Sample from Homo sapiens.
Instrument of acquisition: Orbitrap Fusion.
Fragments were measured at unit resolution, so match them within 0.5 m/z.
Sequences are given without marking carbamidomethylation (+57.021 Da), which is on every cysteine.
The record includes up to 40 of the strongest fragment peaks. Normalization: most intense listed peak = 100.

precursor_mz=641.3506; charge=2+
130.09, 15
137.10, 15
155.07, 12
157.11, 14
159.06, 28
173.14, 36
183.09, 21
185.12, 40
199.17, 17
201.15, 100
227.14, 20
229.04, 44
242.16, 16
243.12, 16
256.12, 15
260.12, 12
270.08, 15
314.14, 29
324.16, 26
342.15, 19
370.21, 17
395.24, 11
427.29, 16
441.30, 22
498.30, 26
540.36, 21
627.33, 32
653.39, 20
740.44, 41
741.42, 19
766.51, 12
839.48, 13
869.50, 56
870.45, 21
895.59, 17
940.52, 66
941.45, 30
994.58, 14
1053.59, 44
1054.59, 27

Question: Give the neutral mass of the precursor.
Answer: By the relation M = (m/z − 1.00728) × 2, M is 1280.687 Da.

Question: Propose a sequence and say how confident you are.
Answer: EVLAELEALER(+10) 0.99

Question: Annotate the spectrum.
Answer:
- a2, 201.15
- y8, 940.52
- y7, 869.50
- b2, 229.04
- y9, 1053.59
- y6, 740.44
- y1, 185.12
- y5, 627.33
- y8 M+1, 941.45
- y2, 314.14
- y9 M+1, 1054.59
- b3-H2O, 324.16
- y4, 498.30
- y7 M+1, 870.45
- y6 M+1, 741.42
- b3, 342.15
- y3, 427.29
- b4-H2O, 395.24

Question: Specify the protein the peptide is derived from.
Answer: Phosphoenolpyruvate carboxykinase [GTP], mitochondrial (PCK2, Q16822), residues 625 to 635.

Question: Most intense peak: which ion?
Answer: Identity of m/z 201.15: a2 - the first 2 residues (EV), charge 1+, minus CO.